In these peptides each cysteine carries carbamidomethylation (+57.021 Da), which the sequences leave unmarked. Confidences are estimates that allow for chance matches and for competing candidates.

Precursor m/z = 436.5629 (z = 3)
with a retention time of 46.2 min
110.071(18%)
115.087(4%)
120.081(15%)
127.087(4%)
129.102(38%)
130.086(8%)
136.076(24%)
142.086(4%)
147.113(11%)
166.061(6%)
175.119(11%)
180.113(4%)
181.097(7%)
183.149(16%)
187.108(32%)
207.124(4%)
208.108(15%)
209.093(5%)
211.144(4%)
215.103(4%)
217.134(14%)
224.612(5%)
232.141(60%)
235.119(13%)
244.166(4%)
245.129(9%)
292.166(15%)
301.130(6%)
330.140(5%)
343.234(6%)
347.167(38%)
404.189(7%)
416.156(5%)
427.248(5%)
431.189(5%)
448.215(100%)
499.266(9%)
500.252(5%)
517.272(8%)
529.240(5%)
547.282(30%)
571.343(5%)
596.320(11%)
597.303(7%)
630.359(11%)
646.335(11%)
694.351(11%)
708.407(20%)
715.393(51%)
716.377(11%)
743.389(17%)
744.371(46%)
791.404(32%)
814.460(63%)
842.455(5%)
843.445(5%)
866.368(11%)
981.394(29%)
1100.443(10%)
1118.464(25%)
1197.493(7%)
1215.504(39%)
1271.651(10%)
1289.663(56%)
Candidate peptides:
1. QPYKPFVTN(+0.98)GR (prob. 99%)
Molecular formula: C60H90N16O17; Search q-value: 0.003; Measured neutral mass: 1306.667 Da
Peak annotations:
  175.12 y1
  232.14 y2
  347.17 y3
  448.22 y4
  224.61 y4++
  547.28 y5
  694.35 y6
  791.40 y7
  517.27 b4
  330.14 y3-NH3
  431.19 y4-NH3
  208.11 b2-H2O
  209.09 b2-NH3
  499.27 b4-H2O
  500.25 b4-NH3
  596.32 b5-H2O
  597.30 b5-NH3
  743.39 b6-H2O
  744.37 b6-NH3
  842.46 b7-H2O
  843.45 b7-NH3
  217.13 int(PF-CO)
  245.13 int(PF)
  292.17 int(YK)
  120.08 immonium F
  136.08 immonium Y

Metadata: Enzymatic digestion was performed using trypsin. Data acquired on Orbitrap Exploris 480.